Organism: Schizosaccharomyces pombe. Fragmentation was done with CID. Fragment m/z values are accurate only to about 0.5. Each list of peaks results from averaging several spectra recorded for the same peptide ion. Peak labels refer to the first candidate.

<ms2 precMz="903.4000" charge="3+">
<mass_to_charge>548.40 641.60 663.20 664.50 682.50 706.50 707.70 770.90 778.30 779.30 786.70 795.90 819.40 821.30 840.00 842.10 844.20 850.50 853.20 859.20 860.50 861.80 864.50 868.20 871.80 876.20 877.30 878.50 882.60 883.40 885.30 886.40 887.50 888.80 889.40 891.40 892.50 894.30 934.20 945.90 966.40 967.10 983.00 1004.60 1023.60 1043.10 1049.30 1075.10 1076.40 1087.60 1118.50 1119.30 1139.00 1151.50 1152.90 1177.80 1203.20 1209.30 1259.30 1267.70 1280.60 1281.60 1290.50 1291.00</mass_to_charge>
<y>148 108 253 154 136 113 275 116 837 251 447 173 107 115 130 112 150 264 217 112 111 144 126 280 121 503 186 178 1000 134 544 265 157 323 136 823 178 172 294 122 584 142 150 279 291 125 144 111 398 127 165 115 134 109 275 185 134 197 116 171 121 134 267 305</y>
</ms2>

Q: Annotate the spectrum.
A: 548.40: y4+ | 641.60: b11++ | 663.20: y5+ | 682.50: b6+ | 778.30: y6+ | 795.90: y12++ | 819.40: b7+ | 853.20: b14++ | 860.50: y13++ | 891.40: y7+ | 892.50: y7+ isotope | 966.40: b16++ | 1004.60: y8+ | 1023.60: b17++ | 1118.50: b10+ | 1119.30: b10+ isotope | 1151.50: y9+ | 1203.20: b20++ | 1209.30: y20++ | 1267.70: b21++ | 1280.60: y10+ | 1281.60: b11+ | 1291.00: y21++

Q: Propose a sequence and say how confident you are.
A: KYIYGGHVAEYM[+15.9949]EM[+15.9949]LIDDDEER
Match confidence: firm

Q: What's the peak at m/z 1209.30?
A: That peak, m/z 1209.30, is y20++: the last 20 residues (IYGGHVAEYMEMLIDDDEER), charge 2+.

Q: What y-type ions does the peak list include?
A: y4, y5, y6, y7, y8, y9, y10, y12, y13, y20 and y21.

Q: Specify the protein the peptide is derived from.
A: Large ribosomal subunit protein uL18A (rpl501, P52822), residues 197 to 218 (shared; other genes: 1).

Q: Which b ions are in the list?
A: b6, b7, b10, b11, b14, b16, b17, b20 and b21.